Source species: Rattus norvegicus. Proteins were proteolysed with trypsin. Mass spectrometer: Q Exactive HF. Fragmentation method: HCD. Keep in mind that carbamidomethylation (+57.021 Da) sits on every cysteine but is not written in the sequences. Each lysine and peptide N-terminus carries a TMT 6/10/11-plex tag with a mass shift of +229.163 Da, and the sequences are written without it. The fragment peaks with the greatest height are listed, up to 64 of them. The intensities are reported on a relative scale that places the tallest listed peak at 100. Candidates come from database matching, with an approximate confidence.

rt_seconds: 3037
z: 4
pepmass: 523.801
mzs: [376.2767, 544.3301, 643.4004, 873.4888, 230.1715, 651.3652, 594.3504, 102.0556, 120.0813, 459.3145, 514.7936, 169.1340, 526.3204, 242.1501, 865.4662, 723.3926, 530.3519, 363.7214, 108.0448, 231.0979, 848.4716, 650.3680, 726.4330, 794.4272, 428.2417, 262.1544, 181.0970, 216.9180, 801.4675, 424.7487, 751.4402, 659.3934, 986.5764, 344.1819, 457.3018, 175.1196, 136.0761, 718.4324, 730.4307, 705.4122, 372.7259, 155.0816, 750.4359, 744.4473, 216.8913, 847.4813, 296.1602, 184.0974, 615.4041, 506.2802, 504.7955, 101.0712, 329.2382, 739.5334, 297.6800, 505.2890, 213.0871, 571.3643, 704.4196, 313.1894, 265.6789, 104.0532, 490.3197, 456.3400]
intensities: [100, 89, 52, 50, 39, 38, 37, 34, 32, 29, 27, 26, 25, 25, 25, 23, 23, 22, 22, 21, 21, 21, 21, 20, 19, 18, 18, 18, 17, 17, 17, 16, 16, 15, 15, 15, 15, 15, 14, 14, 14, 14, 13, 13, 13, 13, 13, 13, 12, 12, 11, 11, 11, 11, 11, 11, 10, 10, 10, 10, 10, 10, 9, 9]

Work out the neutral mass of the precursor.
2091.175 Da, i.e. (m/z − 1.00728) × 4.

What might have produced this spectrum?
VAGSVTELIQAAEAM[Oxidation]K (very strong)

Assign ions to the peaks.
376.2767: y1, 594.3504: y3, 297.6800: y3²⁺, 723.3926: y4, 794.4272: y5, 865.4662: y6, 329.2382: b1, 457.3018: b3, 544.3301: b4, 643.4004: b5, 744.4473: b6, 873.4888: b7, 986.5764: b8, 459.3145: y2-CH4SO, 506.2802: y2-NH3, 530.3519: y3-CH4SO, 265.6789: y3-CH4SO²⁺, 659.3934: y4-CH4SO, 730.4307: y5-CH4SO, 801.4675: y6-CH4SO, 526.3204: b4-H2O, 726.4330: b6-H2O, 615.4041: a5, 213.0871: int(TE-H2O), 231.0979: int(TE), 242.1501: int(IQ), 313.1894: int(IQA), 344.1819: int(TEL), 101.0712: imm(Q), 102.0556: imm(E), 104.0532: imm(M), 230.1715: tag ion

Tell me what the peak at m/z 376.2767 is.
The m/z 376.2767 peak is y1, meaning the last residue (K), charge 1+.